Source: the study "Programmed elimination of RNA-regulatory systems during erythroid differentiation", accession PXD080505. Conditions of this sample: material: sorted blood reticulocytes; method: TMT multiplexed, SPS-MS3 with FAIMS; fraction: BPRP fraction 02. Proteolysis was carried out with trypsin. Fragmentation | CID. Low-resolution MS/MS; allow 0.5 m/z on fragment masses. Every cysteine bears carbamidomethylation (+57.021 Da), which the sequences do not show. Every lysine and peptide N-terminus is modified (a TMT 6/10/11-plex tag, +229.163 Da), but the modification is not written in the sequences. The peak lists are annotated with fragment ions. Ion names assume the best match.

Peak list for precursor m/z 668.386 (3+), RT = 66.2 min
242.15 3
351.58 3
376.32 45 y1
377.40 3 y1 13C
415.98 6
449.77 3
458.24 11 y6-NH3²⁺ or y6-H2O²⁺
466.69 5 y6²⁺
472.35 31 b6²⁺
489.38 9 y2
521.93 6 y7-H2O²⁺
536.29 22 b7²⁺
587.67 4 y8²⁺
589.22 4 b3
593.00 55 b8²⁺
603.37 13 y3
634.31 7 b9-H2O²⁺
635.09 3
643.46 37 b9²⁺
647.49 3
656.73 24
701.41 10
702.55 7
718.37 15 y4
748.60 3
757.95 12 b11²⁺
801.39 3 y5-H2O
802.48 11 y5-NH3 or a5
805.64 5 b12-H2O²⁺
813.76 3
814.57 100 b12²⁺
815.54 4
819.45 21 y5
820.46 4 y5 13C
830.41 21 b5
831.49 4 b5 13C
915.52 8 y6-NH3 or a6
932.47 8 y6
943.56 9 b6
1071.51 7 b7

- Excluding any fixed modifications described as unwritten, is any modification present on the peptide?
  Negative.

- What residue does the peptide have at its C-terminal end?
  Lysine [K].

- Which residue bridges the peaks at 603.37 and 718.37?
  A difference of 115.00 is observed; it matches aspartate (D), residue mass 115.03.

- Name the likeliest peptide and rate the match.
    ETELQLQLTDNLK, 99%

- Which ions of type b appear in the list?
  b3, b5, b6, b7, b8, b9, b11 and b12.

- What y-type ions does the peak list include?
  y1, y2, y3, y4, y5, y6 and y8.